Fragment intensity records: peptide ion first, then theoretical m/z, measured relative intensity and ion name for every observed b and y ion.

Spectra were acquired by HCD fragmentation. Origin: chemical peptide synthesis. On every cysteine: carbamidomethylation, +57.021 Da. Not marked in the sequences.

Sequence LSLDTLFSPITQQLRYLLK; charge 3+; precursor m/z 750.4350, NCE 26
<pre>
(147.113,300) "y1"
(187.144,200) "y3²⁺"
(201.123,2199) "b2"
(260.197,400) "y2"
(314.207,100) "b3"
(429.234,1000) "b4"
(530.282,700) "b5"
(581.851,100) "y9²⁺"
(643.366,500) "b6"
(686.919,2199) "y11²⁺"
(692.445,100) "y5"
(730.435,4199) "y12²⁺"
(790.435,100) "b7"
(803.969,9999) "y13²⁺"
(860.511,3999) "y14²⁺"
(911.035,4499) "y15²⁺"
(968.549,5800) "y16²⁺"
(1025.091,3798) "y17²⁺"
(1068.607,2500) "y18²⁺"
(1162.694,200) "y9"
(1372.831,300) "y11"
(1459.863,200) "y12"
</pre>

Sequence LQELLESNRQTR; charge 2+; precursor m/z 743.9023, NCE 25
<pre>
(175.119,5454) "y1"
(242.150,4243) "b2"
(371.193,4243) "b3"
(381.204,4545) "y6²⁺"
(404.225,1212) "y3"
(445.726,606) "y7²⁺"
(484.277,2727) "b4"
(558.810,9999) "y9²⁺"
(597.361,1515) "b5"
(606.323,909) "b10²⁺"
(623.331,2424) "y10²⁺"
(687.360,909) "y11²⁺"
(726.403,7270) "b6"
(761.401,4848) "y6"
(890.444,909) "y7"
(1083.579,909) "b9"
(1312.686,2727) "b11"
</pre>

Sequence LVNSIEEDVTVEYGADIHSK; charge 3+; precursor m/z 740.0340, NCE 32
<pre>
(147.113,1000) "y1"
(213.160,7900) "b2"
(234.145,2500) "y2"
(327.203,2199) "b3"
(364.190,500) "y7²⁺"
(371.204,6699) "y3"
(414.235,1800) "b4"
(445.722,1200) "y8²⁺"
(484.288,4599) "y4"
(527.319,700) "b5"
(599.315,2099) "y5"
(610.301,500) "y11²⁺"
(656.361,400) "b6"
(670.352,1500) "y6"
(727.373,9999) "y7"
(781.870,500) "y14²⁺"
(785.404,300) "b7"
(846.392,900) "y15²⁺"
(890.437,8998) "y8"
(900.431,1600) "b8"
(902.934,200) "y16²⁺"
(946.450,200) "y17²⁺"
(999.499,600) "b9"
(1003.471,700) "y18²⁺"
(1019.479,8598) "y9"
(1053.005,200) "y19²⁺"
(1100.547,600) "b10"
(1118.548,4099) "y10"
(1219.595,6000) "y11"
(1318.664,1300) "y12"
(1433.691,1200) "y13"
(1562.733,700) "y14"
(1691.776,900) "y15"
</pre>

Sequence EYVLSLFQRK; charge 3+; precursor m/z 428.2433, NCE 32
<pre>
(147.113,600) "y1"
(289.674,2199) "y4²⁺"
(293.113,500) "b2"
(303.214,600) "y2"
(346.216,3000) "y5²⁺"
(389.732,9398) "y6²⁺"
(431.272,3300) "y3"
(446.274,8197) "y7²⁺"
(495.808,1999) "y8²⁺"
(578.341,9599) "y4"
(691.425,3798) "y5"
(778.457,9999) "y6"
(891.541,1500) "y7"
</pre>

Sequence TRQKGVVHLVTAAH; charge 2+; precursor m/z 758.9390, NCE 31
<pre>
(156.077,9999) "y1"
(227.114,2300) "y2"
(298.151,1400) "y3"
(399.199,2700) "y4"
(498.267,1200) "y5"
(510.309,1500) "b9²⁺"
(559.843,2500) "b10²⁺"
(610.367,1899) "b11²⁺"
(611.351,1300) "y6"
(645.886,3601) "b12²⁺"
(670.399,400) "b6"
(681.404,7499) "b13²⁺"
(748.410,500) "y7"
(769.468,900) "b7"
(906.527,900) "b8"
(1019.611,900) "b9"
(1118.679,1800) "b10"
(1290.764,1400) "b12"
(1361.801,3300) "b13"
</pre>

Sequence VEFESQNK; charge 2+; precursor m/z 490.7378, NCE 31
<pre>
(229.118,5200) "b2"
(261.156,1800) "y2"
(376.682,300) "y6²⁺"
(389.214,400) "y3"
(476.246,4799) "y4"
(605.289,2500) "y5"
(752.357,9999) "y6"
(881.400,3200) "y7"
</pre>